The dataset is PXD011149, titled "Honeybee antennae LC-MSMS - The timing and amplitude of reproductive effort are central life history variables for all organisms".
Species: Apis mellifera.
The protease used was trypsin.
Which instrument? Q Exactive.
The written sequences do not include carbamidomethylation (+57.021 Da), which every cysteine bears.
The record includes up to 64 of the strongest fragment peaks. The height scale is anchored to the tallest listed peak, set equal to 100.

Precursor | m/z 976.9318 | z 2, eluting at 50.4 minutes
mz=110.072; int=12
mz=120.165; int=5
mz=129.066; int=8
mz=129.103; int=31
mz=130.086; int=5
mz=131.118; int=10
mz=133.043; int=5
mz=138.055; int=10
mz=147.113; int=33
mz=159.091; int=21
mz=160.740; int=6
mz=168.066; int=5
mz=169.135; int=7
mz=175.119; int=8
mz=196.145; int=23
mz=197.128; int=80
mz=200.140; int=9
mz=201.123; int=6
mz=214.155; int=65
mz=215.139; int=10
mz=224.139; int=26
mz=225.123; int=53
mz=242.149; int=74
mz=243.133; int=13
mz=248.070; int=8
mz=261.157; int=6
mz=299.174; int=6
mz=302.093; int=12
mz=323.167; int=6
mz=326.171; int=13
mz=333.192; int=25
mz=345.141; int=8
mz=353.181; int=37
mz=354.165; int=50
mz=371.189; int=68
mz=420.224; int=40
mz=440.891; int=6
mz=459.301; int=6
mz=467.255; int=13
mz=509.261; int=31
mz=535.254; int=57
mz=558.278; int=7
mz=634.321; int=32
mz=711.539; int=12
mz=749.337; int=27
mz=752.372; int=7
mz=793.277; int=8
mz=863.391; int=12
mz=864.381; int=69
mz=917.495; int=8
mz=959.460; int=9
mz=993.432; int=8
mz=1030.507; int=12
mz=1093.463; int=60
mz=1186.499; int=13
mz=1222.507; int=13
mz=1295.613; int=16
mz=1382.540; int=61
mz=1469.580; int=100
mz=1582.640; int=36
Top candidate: QLELSCETQDDVDSWK
Est. probability: 0.99
PTMs: only the fixed ones
Precursor error: +1.1 ppm
Share of listed intensity explained: 74%
Protein match: Dynamin (LOC410923, A0A7M7L5J4)
Location: 611-626
Species: Apis mellifera
Measured neutral mass: 1951.849 Da
Peak labels: y12 (1469.580), b2 (242.149), y7 (864.381), b3 (371.189), a2 (214.155), y11 (1382.540), y9 (1093.463), y4 (535.254), b2-NH3 (225.123), b3-NH3 (354.165), y3 (420.224), b3-H2O (353.181), y13 (1582.640), y1 (147.113), y5 (634.321), y1-H2O (129.103), y6 (749.337), b2-H2O (224.139), y2 (333.192), imm. W (159.091), y10 (1222.507), b4-NH3 (467.255), internal-LE (243.133), b10-H2O (1186.499), internal-LE-CO (215.139), internal-TQD (345.141), internal-SC (248.070), internal-LS (201.123), y1-NH3 (130.086), imm. C(cam) (133.043)